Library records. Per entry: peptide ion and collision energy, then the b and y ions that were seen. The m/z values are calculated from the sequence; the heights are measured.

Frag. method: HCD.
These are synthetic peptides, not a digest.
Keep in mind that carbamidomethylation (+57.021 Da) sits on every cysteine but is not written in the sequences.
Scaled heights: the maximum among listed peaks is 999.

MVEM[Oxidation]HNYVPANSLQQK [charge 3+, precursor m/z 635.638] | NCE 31
#1 [147.113, 24] = y1
#2 [231.116, 105] = b2
#3 [275.171, 33] = y2
#4 [360.159, 6] = b3
#5 [379.652, 75] = b6++
#6 [403.230, 61] = y3
#7 [443.243, 339] = y8++
#8 [461.183, 190] = b7++
#9 [516.314, 34] = y4
#10 [559.244, 7] = b9++
#11 [603.346, 67] = y5
#12 [644.253, 24] = b5
#13 [695.300, 7] = b12++
#14 [699.860, 9] = y12++
#15 [717.389, 178] = y6
#16 [758.296, 128] = b6
#17 [788.426, 141] = y7
#18 [885.479, 999] = y8
#19 [921.359, 364] = b7
#20 [984.547, 23] = y9
#21 [1020.428, 150] = b8

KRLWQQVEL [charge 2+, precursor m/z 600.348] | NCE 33
#1 [132.102, 358] = y1
#2 [261.145, 150] = y2
#3 [285.203, 114] = b2
#4 [356.716, 144] = b5++
#5 [420.746, 648] = b6++
#6 [470.280, 422] = b7++
#7 [534.801, 329] = b8++
#8 [584.367, 302] = b4
#9 [712.425, 671] = b5
#10 [840.484, 999] = b6
#11 [939.552, 623] = b7
#12 [1068.595, 231] = b8

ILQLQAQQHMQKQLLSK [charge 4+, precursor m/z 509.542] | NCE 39
#1 [147.113, 760] = y1
#2 [227.175, 367] = b2
#3 [234.145, 999] = y2
#4 [347.229, 454] = y3
#5 [355.234, 276] = b3
#6 [460.313, 237] = y4
#7 [556.816, 289] = y9++
#8 [588.372, 132] = y5
#9 [596.377, 185] = b5
#10 [716.466, 196] = y6
#11 [720.393, 355] = y12++
#12 [784.422, 119] = y13++
#13 [840.964, 75] = y14++
#14 [844.525, 116] = y7
#15 [975.566, 231] = y8
#16 [1112.625, 195] = y9

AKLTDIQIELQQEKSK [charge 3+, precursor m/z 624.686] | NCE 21
#1 [147.113, 12] = y1
#2 [200.139, 312] = b2
#3 [234.145, 32] = y2
#4 [310.174, 5] = y5++
#5 [313.223, 56] = b3
#6 [362.240, 26] = y3
#7 [374.203, 9] = y6++
#8 [385.724, 20] = b7++
#9 [414.271, 11] = b4
#10 [430.745, 49] = y7++
#11 [442.266, 8] = b8++
#12 [491.282, 13] = y4
#13 [495.267, 17] = y8++
#14 [506.787, 20] = b9++
#15 [529.298, 34] = b5
#16 [551.809, 24] = y9++
#17 [563.329, 10] = b10++
#18 [615.838, 31] = y10++
#19 [619.341, 243] = y5
#20 [627.359, 13] = b11++
#21 [642.382, 23] = b6
#22 [672.380, 83] = y11++
#23 [691.388, 10] = b12++
#24 [729.894, 59] = y12++
#25 [747.400, 44] = y6
#26 [755.909, 18] = b13++
#27 [770.441, 32] = b7
#28 [780.417, 341] = y13++
#29 [819.957, 13] = b14++
#30 [836.959, 999] = y14++
#31 [860.484, 37] = y7
#32 [863.473, 19] = b15++
#33 [989.526, 39] = y8
#34 [1012.567, 24] = b9
#35 [1102.610, 14] = y9

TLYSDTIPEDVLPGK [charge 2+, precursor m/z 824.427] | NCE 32
#1 [147.113, 73] = y1
#2 [204.134, 104] = y2
#3 [215.139, 497] = b2
#4 [301.187, 999] = y3
#5 [378.202, 84] = b3
#6 [414.271, 241] = y4
#7 [427.735, 18] = y8++
#8 [465.234, 32] = b4
#9 [513.340, 82] = y5
#10 [580.261, 72] = b5
#11 [628.366, 49] = y6
#12 [681.309, 72] = b6
#13 [717.362, 7] = y13++
#14 [757.409, 14] = y7
#15 [794.393, 30] = b7
#16 [854.462, 963] = y8
#17 [967.546, 106] = y9
#18 [1068.594, 75] = y10
#19 [1183.620, 67] = y11
#20 [1270.652, 139] = y12
#21 [1433.716, 80] = y13

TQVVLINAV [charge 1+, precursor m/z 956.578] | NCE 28
#1 [230.114, 382] = b2
#2 [303.166, 237] = y3
#3 [329.182, 772] = b3
#4 [428.250, 701] = b4
#5 [541.334, 999] = b5
#6 [654.419, 308] = b6
#7 [839.499, 345] = b8

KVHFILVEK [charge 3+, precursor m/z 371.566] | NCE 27
#1 [147.113, 331] = y1
#2 [183.118, 32] = b3++
#3 [188.116, 13] = y3++
#4 [244.658, 59] = y4++
#5 [256.653, 58] = b4++
#6 [276.155, 414] = y2
#7 [301.200, 17] = y5++
#8 [313.195, 81] = b5++
#9 [365.230, 279] = b3
#10 [369.737, 107] = b6++
#11 [374.734, 16] = y6++
#12 [375.224, 470] = y3
#13 [419.271, 33] = b7++
#14 [443.263, 120] = y7++
#15 [488.308, 999] = y4
#16 [492.797, 138] = y8++
#17 [512.298, 256] = b4
#18 [601.392, 216] = y5
#19 [625.382, 92] = b5
#20 [738.466, 97] = b6
#21 [748.460, 116] = y6
#22 [837.535, 33] = b7